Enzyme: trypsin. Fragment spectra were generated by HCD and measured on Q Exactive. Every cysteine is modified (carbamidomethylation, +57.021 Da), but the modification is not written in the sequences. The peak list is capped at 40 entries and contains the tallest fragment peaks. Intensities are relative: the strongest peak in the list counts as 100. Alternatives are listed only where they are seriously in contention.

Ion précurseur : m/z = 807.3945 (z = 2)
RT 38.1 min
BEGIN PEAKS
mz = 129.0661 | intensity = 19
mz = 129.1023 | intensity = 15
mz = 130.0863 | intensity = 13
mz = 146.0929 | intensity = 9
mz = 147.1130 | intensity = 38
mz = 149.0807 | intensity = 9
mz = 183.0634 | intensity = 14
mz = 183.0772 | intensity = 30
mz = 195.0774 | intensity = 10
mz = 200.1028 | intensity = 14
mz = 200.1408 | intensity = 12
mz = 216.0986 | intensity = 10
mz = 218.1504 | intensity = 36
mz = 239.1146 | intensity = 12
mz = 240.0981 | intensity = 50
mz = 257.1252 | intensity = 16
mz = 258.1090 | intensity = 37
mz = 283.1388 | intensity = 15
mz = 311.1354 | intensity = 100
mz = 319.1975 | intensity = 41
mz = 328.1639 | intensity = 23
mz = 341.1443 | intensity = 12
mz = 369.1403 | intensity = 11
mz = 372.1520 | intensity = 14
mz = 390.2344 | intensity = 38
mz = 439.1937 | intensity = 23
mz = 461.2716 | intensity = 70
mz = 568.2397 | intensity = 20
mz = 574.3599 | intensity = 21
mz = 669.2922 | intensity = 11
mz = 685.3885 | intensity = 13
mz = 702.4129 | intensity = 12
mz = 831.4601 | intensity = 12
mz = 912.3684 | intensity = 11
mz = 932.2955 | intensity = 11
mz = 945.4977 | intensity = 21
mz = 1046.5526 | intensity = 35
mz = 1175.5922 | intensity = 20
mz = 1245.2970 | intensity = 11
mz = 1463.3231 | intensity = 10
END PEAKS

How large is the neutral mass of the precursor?
Evaluating 2 × (m/z − 1.00728) gives 1612.774 Da.

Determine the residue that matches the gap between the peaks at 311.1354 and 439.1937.
Gap: 128.0583 | Match: glutamine (Q) | Residue mass: 128.0586

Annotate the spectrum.
147.1130 -> y1 +K, 218.1504 -> y2 +A, 319.1975 -> y3 +T, 390.2344 -> y4 +A, 461.2716 -> y5 +A, 574.3599 -> y6 +I, 702.4129 -> y7 +Q, 831.4601 -> y8 +E, 945.4977 -> y9 +N, 1046.5526 -> y10 +T, 1175.5922 -> y11 +E, 183.0772 -> b2 +[Gln->pyro-Glu]-QA, 311.1354 -> b3 +Q, 439.1937 -> b4 +Q, 568.2397 -> b5 +E, 669.2922 -> b6 +T, 912.3684 -> b8 +NE, 129.1023 -> y1-H2O, 130.0863 -> y1-NH3, 200.1408 -> y2-H2O, 685.3885 -> y7-NH3, 283.1388 -> a3, 200.1028 -> int AQ, 216.0986 -> int TN, 240.0981 -> int QE-H2O, 257.1252 -> int QQ, 258.1090 -> int QE, 328.1639 -> int AQQ, 372.1520 -> int NEQ

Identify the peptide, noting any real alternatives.
[Gln->pyro-Glu]-QAQQETNEQIAATAK
Posterior probability: 99%

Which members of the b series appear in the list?
b2, b3, b4, b5, b6 and b8.